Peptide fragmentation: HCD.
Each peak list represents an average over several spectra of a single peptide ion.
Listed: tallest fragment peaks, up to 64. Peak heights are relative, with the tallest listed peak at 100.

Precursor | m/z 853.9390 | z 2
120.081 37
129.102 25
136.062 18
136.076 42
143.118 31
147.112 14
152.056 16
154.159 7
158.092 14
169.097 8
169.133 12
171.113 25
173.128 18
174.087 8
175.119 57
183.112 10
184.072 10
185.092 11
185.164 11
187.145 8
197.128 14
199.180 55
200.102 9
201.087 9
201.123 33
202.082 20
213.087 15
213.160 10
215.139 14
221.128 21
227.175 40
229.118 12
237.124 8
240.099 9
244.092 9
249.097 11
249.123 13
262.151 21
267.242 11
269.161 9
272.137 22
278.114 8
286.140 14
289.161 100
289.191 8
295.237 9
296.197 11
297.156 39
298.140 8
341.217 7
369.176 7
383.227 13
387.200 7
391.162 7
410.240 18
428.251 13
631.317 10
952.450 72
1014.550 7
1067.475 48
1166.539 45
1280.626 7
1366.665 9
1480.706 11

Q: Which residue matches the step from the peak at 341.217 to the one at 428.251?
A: Taking the difference yields 87.034, in agreement with serine (S), residue mass 87.032.

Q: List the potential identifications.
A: ILNSLVDGTYNLDNR (confident)

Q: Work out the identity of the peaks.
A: imm(Y) (136.08), y(1)-NH3 (158.09), internal SL-CO (173.13), internal NS-CO (174.09), y(1) (175.12), internal SL-H2O (183.11), internal NS-H2O (184.07), internal LV-CO (185.16), a(2) (199.18), internal SL (201.12), internal NS (202.08), internal LV (213.16), b(2) (227.18), internal LD (229.12), y(2)-NH3 (272.14), internal YN (278.11), y(2) (289.16), b(3) (341.22), b(4)-H2O (410.24), b(4) (428.25), y(5) (631.32), y(8) (952.45), y(9) (1067.48), y(10) (1166.54), y(12) (1366.67), y(13) (1480.71)

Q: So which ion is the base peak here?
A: The m/z 289.161 peak is y(2), meaning the last 2 residues (NR), charge 1+.

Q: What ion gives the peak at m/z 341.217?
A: Assignment for m/z 341.217: b(3), i.e. the first 3 residues (ILN), charge 1+.

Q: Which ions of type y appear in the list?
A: y1, y2, y5, y8, y9, y10, y12 and y13.

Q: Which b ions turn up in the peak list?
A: b2, b3 and b4.